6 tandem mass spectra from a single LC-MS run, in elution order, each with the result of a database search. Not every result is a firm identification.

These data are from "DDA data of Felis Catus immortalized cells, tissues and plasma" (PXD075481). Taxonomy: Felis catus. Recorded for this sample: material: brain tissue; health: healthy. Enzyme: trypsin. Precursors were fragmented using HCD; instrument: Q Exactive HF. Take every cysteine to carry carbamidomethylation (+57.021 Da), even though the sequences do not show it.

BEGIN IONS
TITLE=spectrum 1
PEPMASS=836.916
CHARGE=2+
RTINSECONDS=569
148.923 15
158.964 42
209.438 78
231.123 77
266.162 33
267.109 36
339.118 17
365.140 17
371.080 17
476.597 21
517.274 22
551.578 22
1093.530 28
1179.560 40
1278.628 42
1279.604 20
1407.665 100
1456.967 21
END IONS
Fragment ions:
- 517.27: y5
- 1179.56: y12
- 1278.63: y13 +V
- 1407.67: y14 +E
- 266.16: b2 +KH
Leading candidate: KHEVSASTQSTPASSR (confidence 90%)
Modifications: none; Precursor neutral mass: 1671.817 Da

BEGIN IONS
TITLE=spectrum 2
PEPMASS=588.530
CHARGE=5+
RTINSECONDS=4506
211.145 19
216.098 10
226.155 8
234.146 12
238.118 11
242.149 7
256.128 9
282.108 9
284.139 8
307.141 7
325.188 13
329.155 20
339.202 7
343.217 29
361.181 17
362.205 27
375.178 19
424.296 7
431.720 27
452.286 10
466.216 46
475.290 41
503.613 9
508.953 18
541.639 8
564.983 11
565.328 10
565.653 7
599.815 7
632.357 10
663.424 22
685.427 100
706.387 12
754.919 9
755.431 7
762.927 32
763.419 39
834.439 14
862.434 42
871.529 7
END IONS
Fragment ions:
- 234.15: y2 +SK
- 362.21: y4 +GA
- 475.29: y5 +L
- 685.43: y7 +PI
- 343.22: y7^2
- 871.53: y9 +SV
- 329.16: b3 +RGD
- 466.22: b4 +H
- 375.18: b6^2 +PW
- 862.43: b7 +I
- 431.72: b7^2
- 706.39: b12^2
- 762.93: b13^2 +I
- 508.95: b13^3
- 564.98: b15^3 +PA
- 754.92: y16-NH3^2
- 834.44: a7
- 211.15: IP internal
- 216.10: SQ internal
- 226.16: PK internal
- 238.12: PAS-H2O internal
- 242.15: QI internal
- 256.13: PAS internal
- 284.14: PW internal
- 325.19: PVQ internal
- 339.20: QIP internal
- 452.29: PILGA internal
- 663.42: PKPVQI internal
Leading candidate: RGDHPWIPKPVQIPASSQASVPILGASK isolated at M+2 (confidence 80%) / RGDHPWIPKPVQIPASSQ[Deamidated]ASVPILGASK isolated at M+1 (confidence 5%)
Precursor neutral mass: 2937.614 Da (M+2 peak)

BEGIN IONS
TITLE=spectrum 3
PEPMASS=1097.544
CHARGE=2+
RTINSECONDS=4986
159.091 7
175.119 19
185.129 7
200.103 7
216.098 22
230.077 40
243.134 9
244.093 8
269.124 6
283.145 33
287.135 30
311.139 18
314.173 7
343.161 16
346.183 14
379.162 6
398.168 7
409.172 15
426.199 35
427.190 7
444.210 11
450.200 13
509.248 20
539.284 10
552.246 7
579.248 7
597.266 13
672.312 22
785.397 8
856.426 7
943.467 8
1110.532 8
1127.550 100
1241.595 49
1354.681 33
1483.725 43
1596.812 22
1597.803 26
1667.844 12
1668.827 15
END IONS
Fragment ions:
- 175.12: y1 +R
- 346.18: y3 +GN
- 509.25: y4 +Y
- 672.31: y5 +Y
- 785.40: y6 +I
- 856.43: y7 +A
- 943.47: y8 +S
- 1127.55: y10 +PS
- 1241.60: y11 +N
- 1354.68: y12 +L
- 1483.73: y13 +E
- 1596.81: y14 +I
- 1667.84: y15 +A
- 311.14: b2 +FY
- 398.17: b3 +S
- 597.27: b5 +QA
- 1110.53: y10-NH3
- 283.15: a2
- 185.13: AI internal
- 200.10: QA internal
- 216.10: SQ internal
- 243.13: IE internal
- 269.12: SQA-H2O internal
- 287.14: SQA internal
- 314.17: AIE internal
- 343.16: PSSA internal
- 379.16: YSQ internal
- 450.20: YSQA internal
- 1597.80: y14 M+1
Leading candidate: FYSQAIELNPSSAIYYGNR isolated at M+1 (confidence 99%)
Modifications: none; Precursor neutral mass: 2193.073 Da (M+1 peak)

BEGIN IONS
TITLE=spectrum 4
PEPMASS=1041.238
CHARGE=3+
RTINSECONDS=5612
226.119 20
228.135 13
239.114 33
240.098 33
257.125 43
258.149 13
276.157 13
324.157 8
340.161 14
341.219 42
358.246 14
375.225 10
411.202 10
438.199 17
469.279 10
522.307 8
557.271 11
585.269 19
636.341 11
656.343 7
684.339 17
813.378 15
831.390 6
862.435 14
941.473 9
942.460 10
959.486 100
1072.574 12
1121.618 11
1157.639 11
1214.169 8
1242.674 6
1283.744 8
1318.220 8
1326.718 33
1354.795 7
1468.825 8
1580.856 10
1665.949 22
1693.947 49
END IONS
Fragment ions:
- 276.16: y2 +EK
- 375.23: y3 +V
- 636.34: y5 +NF
- 862.44: y7 +PE
- 959.49: y8 +P
- 1072.57: y9 +L
- 1242.67: y11 +GI
- 1121.62: y20^2
- 1214.17: y22^2 +NA
- 1326.72: y24^2 +PQ
- 341.22: b3 +LVQ
- 469.28: b4 +Q
- 258.15: y2-H2O
- 941.47: y8-H2O
- 942.46: y8-NH3
- 1318.22: y24-NH3^2
- 226.12: QP internal
- 228.14: VQ internal
- 257.13: QQ internal
- 324.16: PPE internal
- 340.16: PQN internal
- 411.20: PQNA internal
- 438.20: PPEN internal
- 585.27: PPENF internal
- 684.34: PPENFV internal
Leading candidate: LVQQPQNASTFINRPALGILPPENFVEK isolated at M+1 (confidence 90%)
Modifications: none; Precursor neutral mass: 3120.692 Da (M+1 peak)

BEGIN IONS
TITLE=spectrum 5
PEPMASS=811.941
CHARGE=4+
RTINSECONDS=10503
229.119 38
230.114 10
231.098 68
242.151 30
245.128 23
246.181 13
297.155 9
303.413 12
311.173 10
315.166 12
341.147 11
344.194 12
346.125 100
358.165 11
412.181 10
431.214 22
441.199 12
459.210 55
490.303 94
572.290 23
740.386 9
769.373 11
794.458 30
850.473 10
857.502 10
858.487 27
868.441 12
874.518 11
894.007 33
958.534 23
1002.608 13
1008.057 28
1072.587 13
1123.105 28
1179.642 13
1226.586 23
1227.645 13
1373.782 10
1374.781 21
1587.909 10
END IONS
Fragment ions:
- 246.18: y2 +VK
- 490.30: y4 +PF
- 874.52: y7 +QQK
- 1002.61: y8 +K
- 1373.78: y11 +EEL
- 1587.91: y13 +TI
- 794.46: y13^2
- 858.49: y14^2 +Q
- 894.01: y15^2 +A
- 958.53: y16^2 +E
- 1008.06: y17^2 +V
- 1072.59: y18^2 +E
- 1123.11: y19^2 +T
- 1179.64: y20^2 +L
- 231.10: b2 +TE
- 346.13: b3 +D
- 459.21: b4 +L
- 572.29: b5 +I
- 441.20: b4-H2O
- 769.37: b7-H2O
- 868.44: b8-H2O
- 431.21: a4
- 229.12: DL internal
- 230.11: QT internal
- 242.15: IQ internal
- 245.13: PF internal
- 297.16: QSV-H2O internal
- 315.17: QSV internal
- 344.19: PFV internal
- 1374.78: y11 M+1
Leading candidate: TEDLIQSVLTEVEAQTIEELKQQKPFVK isolated at M+1 (confidence 99%)
Modifications: none; Precursor neutral mass: 3243.735 Da (M+1 peak)

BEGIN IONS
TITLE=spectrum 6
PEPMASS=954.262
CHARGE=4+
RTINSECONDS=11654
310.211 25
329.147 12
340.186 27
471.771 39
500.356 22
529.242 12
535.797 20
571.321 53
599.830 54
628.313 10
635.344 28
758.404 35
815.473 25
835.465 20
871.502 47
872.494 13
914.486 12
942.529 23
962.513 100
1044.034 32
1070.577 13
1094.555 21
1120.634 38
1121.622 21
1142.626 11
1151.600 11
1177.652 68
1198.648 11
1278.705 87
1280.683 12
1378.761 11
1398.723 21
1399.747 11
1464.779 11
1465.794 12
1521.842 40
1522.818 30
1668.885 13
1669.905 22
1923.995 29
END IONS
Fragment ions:
- 500.36: y4
- 815.47: y6 +WE
- 1120.63: y9 +PAH
- 1177.65: y10 +G
- 1278.71: y11 +T
- 1464.78: y13 +SV
- 1521.84: y14 +G
- 1668.89: y15 +F
- 1924.00: y18 +PSA
- 962.51: y18^2
- 1044.03: y19^2 +Y
- 1094.56: y20^2 +T
- 758.40: b7
- 871.50: b8 +L
- 942.53: b9 +A
- 1070.58: b10 +Q
- 1198.65: b12 +AG
- 1398.72: b14 +AE
- 329.15: AGAE internal
- 340.19: PEL internal
- 1465.79: y13 M+1
Leading candidate: FPELSLALAQAGAEILTYPSAFGSVTGPAHWEVLLR isolated at M+2 (confidence 85%)
Modifications: none; Precursor neutral mass: 3813.019 Da (M+2 peak)